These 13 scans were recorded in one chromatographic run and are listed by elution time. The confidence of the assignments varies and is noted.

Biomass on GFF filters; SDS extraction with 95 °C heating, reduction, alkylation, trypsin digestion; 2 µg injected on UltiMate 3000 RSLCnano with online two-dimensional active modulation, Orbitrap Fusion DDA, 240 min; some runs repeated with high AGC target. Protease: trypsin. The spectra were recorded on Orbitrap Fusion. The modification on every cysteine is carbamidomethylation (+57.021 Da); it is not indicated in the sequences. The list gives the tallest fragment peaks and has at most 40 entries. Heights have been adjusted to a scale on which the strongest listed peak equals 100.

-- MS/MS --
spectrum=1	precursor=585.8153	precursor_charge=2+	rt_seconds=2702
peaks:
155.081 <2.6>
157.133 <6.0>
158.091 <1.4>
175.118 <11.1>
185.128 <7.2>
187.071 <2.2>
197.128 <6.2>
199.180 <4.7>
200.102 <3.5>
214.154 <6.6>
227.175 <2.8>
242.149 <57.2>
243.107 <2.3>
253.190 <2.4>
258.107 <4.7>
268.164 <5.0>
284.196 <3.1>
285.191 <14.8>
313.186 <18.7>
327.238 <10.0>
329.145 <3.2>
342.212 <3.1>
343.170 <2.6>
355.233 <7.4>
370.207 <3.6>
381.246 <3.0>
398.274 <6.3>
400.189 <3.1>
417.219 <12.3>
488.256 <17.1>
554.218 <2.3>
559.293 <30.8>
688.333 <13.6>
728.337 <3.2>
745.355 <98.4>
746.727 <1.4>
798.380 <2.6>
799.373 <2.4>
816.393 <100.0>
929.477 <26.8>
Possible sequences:
1. QLLAAGADANAR (good, 85%)
Mass error: +0.7 ppm | Share of listed intensity explained: 74% | Bond coverage: 4 of 11 | Residues whose order the peaks leave open: Q1-L2, A5-A11
Fragment assignments: y1 = 175.12, y8 = 745.36, y9 = 816.39, y10 = 929.48, b2 = 242.15, b3 = 355.23, y1-NH3 = 158.09, y3-NH3 = 343.17, y8-NH3 = 728.34, y9-H2O = 798.38, y9-NH3 = 799.37, y9-NH3++ = 400.19, a2 = 214.15, a3 = 327.24, int. LA-CO = 157.13, int. LA = 185.13, int. AD = 187.07, int. LL-CO = 199.18, int. AAG = 200.10, int. LL = 227.18, int. ADA = 258.11, int. LAAG = 313.19

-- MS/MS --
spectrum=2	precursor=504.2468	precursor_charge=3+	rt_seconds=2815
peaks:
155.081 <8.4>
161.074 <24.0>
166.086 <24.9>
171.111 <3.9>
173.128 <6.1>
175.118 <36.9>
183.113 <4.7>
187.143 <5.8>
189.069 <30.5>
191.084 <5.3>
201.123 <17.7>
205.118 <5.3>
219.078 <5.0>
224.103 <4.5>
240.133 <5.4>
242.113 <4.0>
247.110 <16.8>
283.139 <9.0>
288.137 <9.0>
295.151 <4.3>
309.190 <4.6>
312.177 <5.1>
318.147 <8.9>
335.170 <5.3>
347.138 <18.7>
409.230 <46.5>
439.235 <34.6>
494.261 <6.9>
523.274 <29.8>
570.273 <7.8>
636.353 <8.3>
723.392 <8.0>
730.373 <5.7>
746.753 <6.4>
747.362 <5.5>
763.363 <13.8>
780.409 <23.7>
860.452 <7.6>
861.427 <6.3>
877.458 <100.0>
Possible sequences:
1. GMVM[Oxidation]AQPGSINPHR (firm, 98%)
Mass error: +0.3 ppm | Share of listed intensity explained: 82% | Bond coverage: 10 of 13 | Residues whose order the peaks leave open: G1-M2, M4-Q6
Fragment assignments: y1 = 175.12, y2 = 312.18, y3 = 409.23, y3++ = 205.12, y4 = 523.27, y5 = 636.35, y6 = 723.39, y7 = 780.41, y8 = 877.46, y8++ = 439.24, b2 = 189.07, b3 = 288.14, y2-NH3 = 295.15, y9-H2O++ = 494.26, a2 = 161.07, int. PG = 155.08, int. SI-CO = 173.13, int. SI-H2O = 183.11, int. M[Oxidation]A-CO = 191.08, int. SI = 201.12, int. M[Oxidation]A = 219.08, int. PGS-H2O = 224.10, int. PGS = 242.11, int. VM[Oxidation] = 247.11, int. QPG = 283.14, int. VM[Oxidation]A = 318.15, int. M[Oxidation]AQ = 347.14

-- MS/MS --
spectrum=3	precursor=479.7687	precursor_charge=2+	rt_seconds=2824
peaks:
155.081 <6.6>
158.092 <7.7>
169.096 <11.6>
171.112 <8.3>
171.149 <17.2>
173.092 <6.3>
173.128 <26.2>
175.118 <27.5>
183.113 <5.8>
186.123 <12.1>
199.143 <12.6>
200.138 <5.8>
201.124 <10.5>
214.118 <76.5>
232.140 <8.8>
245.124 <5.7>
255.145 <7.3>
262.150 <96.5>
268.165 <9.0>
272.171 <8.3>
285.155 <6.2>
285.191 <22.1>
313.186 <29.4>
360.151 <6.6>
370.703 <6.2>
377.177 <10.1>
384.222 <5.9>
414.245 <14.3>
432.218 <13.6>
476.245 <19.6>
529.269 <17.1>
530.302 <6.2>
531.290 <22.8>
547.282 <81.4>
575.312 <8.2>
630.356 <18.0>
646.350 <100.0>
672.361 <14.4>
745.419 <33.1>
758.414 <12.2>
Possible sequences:
1. GGVVVAVDSR (firm, 99%)
Mass error: -1.6 ppm | Share of listed intensity explained: 71% | Bond coverage: 7 of 9 | Residues whose order the peaks leave open: G1-V3
Fragment assignments: y1 = 175.12, y2 = 262.15, y3 = 377.18, y4 = 476.25, y5 = 547.28, y6 = 646.35, y7 = 745.42, b3 = 214.12, b4 = 313.19, y1-NH3 = 158.09, y2-NH3 = 245.12, y3-NH3 = 360.15, y5-H2O = 529.27, a3 = 186.12, a4 = 285.19, int. VA = 171.11, int. VV-CO = 171.15, int. VV = 199.14

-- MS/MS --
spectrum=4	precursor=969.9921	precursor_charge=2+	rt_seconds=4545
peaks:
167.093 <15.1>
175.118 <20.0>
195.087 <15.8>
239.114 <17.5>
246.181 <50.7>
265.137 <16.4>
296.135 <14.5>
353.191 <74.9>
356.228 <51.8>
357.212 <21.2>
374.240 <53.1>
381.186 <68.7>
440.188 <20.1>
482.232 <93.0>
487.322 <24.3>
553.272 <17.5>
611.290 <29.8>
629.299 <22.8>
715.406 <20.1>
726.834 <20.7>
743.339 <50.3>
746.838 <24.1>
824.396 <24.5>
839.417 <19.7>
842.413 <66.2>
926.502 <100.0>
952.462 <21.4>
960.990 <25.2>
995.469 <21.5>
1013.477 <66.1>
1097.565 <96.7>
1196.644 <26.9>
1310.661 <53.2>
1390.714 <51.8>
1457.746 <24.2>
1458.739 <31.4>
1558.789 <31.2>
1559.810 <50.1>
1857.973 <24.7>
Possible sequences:
1. SVGHTFNVGNPNNNIQVK (firm, 99%)
Mass error: -0.6 ppm | Share of listed intensity explained: 86% | Bond coverage: 10 of 17 | Residues whose order the peaks leave open: S1-H4, G9-N10, P11-N12, V17-K18
Fragment assignments: y2 = 246.18, y3 = 374.24, y4 = 487.32, y6 = 715.41, y8 = 926.50, y10 = 1097.57, y11 = 1196.64, y12 = 1310.66, y13 = 1457.75, y14 = 1558.79, b4 = 381.19, b5 = 482.23, b6 = 629.30, b7 = 743.34, b8 = 842.41, b10 = 1013.48, b14++ = 726.83, y3-H2O = 356.23, y3-NH3 = 357.21, y15-H2O++ = 839.42, b6-H2O = 611.29, b8-H2O = 824.40, b10-H2O = 995.47, a4 = 353.19, precursor-H2O++ = 960.99, int. GH-CO = 167.09, int. GH = 195.09, int. HT = 239.11, int. GHT = 296.14, int. NPNN = 440.19, int. PNNNI = 553.27, y13 M+1 = 1458.74

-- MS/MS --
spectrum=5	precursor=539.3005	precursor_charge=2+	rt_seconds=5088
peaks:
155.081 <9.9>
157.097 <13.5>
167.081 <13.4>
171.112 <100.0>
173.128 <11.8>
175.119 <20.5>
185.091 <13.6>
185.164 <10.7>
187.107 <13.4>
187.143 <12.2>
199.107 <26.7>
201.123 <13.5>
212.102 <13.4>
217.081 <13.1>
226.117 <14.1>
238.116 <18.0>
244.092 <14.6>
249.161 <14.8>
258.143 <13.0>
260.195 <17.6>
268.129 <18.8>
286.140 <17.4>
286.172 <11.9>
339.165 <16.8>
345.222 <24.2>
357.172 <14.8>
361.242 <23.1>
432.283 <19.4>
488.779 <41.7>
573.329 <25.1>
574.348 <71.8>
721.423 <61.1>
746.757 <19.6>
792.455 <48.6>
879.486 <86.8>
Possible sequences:
1. TPSAFAAATLK (firm, 99%)
Mass error: -0.2 ppm | Share of listed intensity explained: 72% | Bond coverage: 8 of 10 | Residues whose order the peaks leave open: L10-K11
Fragment assignments: y2 = 260.20, y3 = 361.24, y4 = 432.28, y6 = 574.35, y7 = 721.42, y8 = 792.46, y9 = 879.49, y10++ = 488.78, b2 = 199.11, b3 = 286.14, b4 = 357.17, b3-H2O = 268.13, b4-H2O = 339.17, a2 = 171.11, a3 = 258.14, int. PS-CO = 157.10, int. PS-H2O = 167.08, int. PS = 185.09, int. ATL = 286.17

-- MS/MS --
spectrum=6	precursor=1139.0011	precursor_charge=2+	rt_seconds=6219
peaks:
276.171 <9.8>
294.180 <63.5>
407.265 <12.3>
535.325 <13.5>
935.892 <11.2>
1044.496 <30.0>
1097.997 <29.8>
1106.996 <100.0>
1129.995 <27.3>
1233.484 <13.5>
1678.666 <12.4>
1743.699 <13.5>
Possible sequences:
1. EAEQLM[Oxidation]RDEDSSGYDQIFK (tentative, 60%)
Fragment assignments: y2 = 294.18, y3 = 407.27, y4 = 535.33, y9 = 1044.50, b10 = 1233.48, y2-H2O = 276.17, precursor-CH4SO++ = 1107.00, precursor-H2O++ = 1130.00

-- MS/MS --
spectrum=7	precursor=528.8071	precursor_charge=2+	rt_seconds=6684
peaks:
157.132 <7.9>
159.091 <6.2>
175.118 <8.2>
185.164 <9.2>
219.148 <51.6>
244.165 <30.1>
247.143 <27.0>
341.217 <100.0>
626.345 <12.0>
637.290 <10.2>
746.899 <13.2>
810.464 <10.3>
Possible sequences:
1. FVALGIDPPK (good, 90%)
Mass error: -1.8 ppm | Share of listed intensity explained: 81% | Bond coverage: 4 of 9 | Residues whose order the peaks leave open: F1-V2, A3-L4, G5-D7, P9-K10
Fragment assignments: y2 = 244.17, y3 = 341.22, y6 = 626.35, y8 = 810.46, b2 = 247.14, a2 = 219.15

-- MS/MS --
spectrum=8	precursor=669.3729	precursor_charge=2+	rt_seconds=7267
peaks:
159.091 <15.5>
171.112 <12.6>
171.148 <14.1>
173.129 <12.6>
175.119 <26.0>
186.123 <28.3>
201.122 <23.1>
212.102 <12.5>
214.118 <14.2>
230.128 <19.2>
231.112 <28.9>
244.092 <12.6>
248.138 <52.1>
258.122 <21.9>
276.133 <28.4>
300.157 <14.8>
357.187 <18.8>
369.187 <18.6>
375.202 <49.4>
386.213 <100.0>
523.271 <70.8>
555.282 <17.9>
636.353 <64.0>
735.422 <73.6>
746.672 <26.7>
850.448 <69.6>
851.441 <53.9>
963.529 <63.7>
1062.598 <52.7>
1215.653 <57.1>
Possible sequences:
1. QFVIDVLHPNR (good, 90%)
Mass error: +4.5 ppm | Share of listed intensity explained: 67% | Bond coverage: 8 of 10 | Residues whose order the peaks leave open: Q1-F2, P9-N10
Fragment assignments: y1 = 175.12, y3 = 386.21, y4 = 523.27, y5 = 636.35, y6 = 735.42, y7 = 850.45, y8 = 963.53, y9 = 1062.60, b2 = 276.13, b3 = 375.20, y3-NH3 = 369.19, b2-H2O = 258.12, b3-H2O = 357.19, a2 = 248.14, int. PN = 212.10

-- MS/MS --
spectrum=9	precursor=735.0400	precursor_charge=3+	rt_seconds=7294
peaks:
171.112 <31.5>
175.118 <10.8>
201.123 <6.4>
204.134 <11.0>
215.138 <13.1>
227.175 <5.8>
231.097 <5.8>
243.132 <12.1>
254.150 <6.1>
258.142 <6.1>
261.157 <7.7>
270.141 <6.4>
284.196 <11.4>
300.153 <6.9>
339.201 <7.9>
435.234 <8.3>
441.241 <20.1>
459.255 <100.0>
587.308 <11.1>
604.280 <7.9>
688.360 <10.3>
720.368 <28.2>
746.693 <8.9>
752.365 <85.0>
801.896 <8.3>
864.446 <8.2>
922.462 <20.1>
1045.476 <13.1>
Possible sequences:
1. LGLETSVPSLHM[Oxidation]SFTGAPGTGK (good, 90%)
Mass error: -0.4 ppm | Share of listed intensity explained: 81% | Bond coverage: 9 of 21 | Residues whose order the peaks leave open: L1-G2, E4-S6, P8-M12, S13-F14, G16-A17, P18-T20, G21-K22
Fragment assignments: y2 = 204.13, y5 = 459.26, y7 = 587.31, y8 = 688.36, y10 = 922.46, y15++ = 752.37, y16++ = 801.90, b2 = 171.11, b3 = 284.20, y5-H2O = 441.24, y15-CH4SO++ = 720.37, int. SL = 201.12, int. LE-CO = 215.14, int. ET = 231.10, int. LE = 243.13, int. GLE = 300.15, int. PSLH = 435.23

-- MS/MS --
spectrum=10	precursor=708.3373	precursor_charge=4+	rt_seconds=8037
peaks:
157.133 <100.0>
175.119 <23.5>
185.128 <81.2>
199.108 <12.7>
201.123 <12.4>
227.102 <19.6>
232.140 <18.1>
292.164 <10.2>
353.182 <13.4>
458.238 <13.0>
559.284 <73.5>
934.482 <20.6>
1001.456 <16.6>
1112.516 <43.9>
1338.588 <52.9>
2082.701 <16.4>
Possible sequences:
1. ALAGVDGVFHM[Oxidation]AAVHPEYGFADTPEGR (good, 90%)
Mass error: +0.7 ppm | Share of listed intensity explained: 83% | Bond coverage: 7 of 26 | Residues whose order the peaks leave open: A1-L2, A3-H15, P16-E17, Y18-D22, P24-E25
Fragment assignments: y1 = 175.12, y2 = 232.14, y4 = 458.24, y5 = 559.28, y10 = 1112.52, y12 = 1338.59, b2 = 185.13, a2 = 157.13, int. TP = 199.11, int. PE = 227.10

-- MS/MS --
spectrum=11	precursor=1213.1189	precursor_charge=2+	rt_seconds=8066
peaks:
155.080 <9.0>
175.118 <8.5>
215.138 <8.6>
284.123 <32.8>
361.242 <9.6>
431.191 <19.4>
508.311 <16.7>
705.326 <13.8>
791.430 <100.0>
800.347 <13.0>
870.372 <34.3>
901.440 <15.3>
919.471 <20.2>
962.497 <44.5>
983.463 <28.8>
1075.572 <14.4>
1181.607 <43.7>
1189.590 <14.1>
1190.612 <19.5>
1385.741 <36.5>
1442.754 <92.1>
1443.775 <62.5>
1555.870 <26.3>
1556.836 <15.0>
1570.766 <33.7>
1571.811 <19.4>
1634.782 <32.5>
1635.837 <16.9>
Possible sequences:
1. LM[Oxidation]NQEHTIGPVNIGNPGEFTIK (good, 90%)
Mass error: +5.2 ppm | Share of listed intensity explained: 65% | Bond coverage: 8 of 21 | Residues whose order the peaks leave open: L1-T7, P10-N12, G14-N15, P16-E18, T20-K22
Fragment assignments: y3 = 361.24, y4 = 508.31, y7 = 791.43, y9 = 962.50, y10 = 1075.57, y13 = 1385.74, y14 = 1442.75, y15 = 1555.87, b7 = 870.37, b8 = 983.46, b15 = 1634.78, b6-CH4SO = 705.33, int. GP = 155.08, int. TI = 215.14, int. PGE = 284.12, int. PGEF = 431.19

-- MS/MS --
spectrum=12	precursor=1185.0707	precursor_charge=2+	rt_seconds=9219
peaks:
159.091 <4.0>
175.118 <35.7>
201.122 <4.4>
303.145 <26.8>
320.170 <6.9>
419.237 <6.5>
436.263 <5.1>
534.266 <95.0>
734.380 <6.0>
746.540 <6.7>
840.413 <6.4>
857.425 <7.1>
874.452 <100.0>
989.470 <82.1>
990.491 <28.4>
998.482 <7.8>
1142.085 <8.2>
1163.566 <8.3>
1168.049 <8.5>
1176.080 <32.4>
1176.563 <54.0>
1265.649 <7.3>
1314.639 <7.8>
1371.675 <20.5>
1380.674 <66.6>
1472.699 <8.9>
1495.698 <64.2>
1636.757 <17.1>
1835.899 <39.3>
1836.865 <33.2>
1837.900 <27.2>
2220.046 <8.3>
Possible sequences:
1. YRVDSLYTGPLDDQWANSIR (good, 90%)
Mass error: -7.6 ppm | Share of listed intensity explained: 81% | Bond coverage: 11 of 19 | Residues whose order the peaks leave open: Y1-R2, S5-L6, P10-L11, Q14-I19
Fragment assignments: y1 = 175.12, y7 = 874.45, y8 = 989.47, y11 = 1314.64, y12 = 1371.68, y13 = 1472.70, y16 = 1835.90, b2 = 320.17, b3 = 419.24, b4 = 534.27, b6 = 734.38, b8 = 998.48, b11 = 1265.65, b12 = 1380.67, b13 = 1495.70, y7-NH3 = 857.43, b2-NH3 = 303.15, precursor-H2O++ = 1176.08, precursor-NH3++ = 1176.56, int. SL = 201.12, immonium W = 159.09

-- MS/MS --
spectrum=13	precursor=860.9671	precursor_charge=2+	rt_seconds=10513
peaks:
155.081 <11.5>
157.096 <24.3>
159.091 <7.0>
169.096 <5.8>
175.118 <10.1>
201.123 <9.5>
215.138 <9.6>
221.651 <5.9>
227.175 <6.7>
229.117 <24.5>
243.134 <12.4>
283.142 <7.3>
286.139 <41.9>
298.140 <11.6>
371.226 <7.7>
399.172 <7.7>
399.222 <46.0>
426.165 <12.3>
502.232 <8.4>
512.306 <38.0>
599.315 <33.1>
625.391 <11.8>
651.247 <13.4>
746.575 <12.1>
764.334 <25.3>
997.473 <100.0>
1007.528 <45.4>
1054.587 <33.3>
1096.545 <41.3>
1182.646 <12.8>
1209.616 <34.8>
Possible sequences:
1. GVELLLVPWDHDISK (firm, 99%)
Mass error: +0.0 ppm | Share of listed intensity explained: 73% | Bond coverage: 7 of 14 | Residues whose order the peaks leave open: G1-V2, P8-D10, H11-K15
Fragment assignments: y5 = 599.32, y8 = 997.47, y9 = 1096.55, y10 = 1209.62, b2 = 157.10, b3 = 286.14, b4 = 399.22, b5 = 512.31, b6 = 625.39, a4 = 371.23, int. IS = 201.12, int. EL-CO = 215.14, int. LL = 227.18, int. VE = 229.12, int. EL = 243.13, int. PWDHD = 651.25, int. PWDHDI = 764.33, immonium W = 159.09